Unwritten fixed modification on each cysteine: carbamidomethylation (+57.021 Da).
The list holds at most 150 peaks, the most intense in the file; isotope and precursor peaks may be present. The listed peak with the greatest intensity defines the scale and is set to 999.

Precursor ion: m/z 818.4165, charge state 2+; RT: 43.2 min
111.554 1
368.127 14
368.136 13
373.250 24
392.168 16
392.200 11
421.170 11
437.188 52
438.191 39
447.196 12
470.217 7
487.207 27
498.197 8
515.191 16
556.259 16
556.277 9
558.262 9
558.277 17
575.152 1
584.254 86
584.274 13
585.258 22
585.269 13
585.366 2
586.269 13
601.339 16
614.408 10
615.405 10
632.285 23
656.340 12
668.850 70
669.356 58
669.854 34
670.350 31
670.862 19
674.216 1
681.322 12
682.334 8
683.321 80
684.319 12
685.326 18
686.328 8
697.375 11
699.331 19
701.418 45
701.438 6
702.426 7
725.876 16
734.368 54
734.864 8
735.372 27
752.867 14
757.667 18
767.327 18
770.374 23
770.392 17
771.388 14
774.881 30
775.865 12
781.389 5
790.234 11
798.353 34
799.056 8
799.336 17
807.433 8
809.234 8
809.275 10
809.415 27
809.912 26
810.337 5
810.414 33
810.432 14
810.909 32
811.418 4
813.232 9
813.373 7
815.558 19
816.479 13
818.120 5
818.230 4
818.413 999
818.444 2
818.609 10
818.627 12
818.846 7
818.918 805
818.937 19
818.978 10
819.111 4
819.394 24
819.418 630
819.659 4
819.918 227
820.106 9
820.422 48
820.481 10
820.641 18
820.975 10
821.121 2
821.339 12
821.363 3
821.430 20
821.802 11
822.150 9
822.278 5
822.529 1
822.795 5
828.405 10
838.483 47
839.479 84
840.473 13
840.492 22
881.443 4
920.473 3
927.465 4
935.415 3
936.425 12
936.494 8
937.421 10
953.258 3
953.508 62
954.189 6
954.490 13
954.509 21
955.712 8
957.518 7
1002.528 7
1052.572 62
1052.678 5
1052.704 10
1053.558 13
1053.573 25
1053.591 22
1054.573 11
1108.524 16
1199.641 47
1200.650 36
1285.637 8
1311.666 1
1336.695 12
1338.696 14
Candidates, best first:
1) PAMHFVDHSLQVVR - 99%
Calculated mass: 1634.8351 Da
Neutral mass: 1634.818 Da
Peak annotations: 373.250 [y3], 614.408 [y5], 701.438 [y6], 838.483 [y7], 953.508 [y8], 1052.572 [y9], 1199.641 [y10], 1336.695 [y11], 668.850 [y11^2+], 734.368 [y12^2+], 437.188 [b4], 584.274 [b5], 683.321 [b6], 798.353 [b7], 935.415 [b8], 632.285 [b11^2+], 820.481 [y7-H2O], 936.494 [y8-NH3], 725.876 [y12-NH3^2+], 809.415 [p-H2O^2+], 818.413 [p^2+], 487.207 [int AMHF], 669.356 [y11^2+ 13C], 669.854 [y11^2+ 13C2], 670.350 [y11^2+ 13C3], 684.319 [b6 13C], 734.864 [y12^2+ 13C], 809.912 [p-H2O^2+ 13C], 810.414 [p-H2O^2+ 13C2], 810.909 [p-H2O^2+ 13C3], 954.509 [y8 13C], 1200.650 [y10 13C]

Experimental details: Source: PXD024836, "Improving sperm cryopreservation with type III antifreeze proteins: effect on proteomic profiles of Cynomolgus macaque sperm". Sample conditions: organism: Macaca fascicularis; material: sperm. The protease used was trypsin. The mass spectrometer was timsTOF Pro.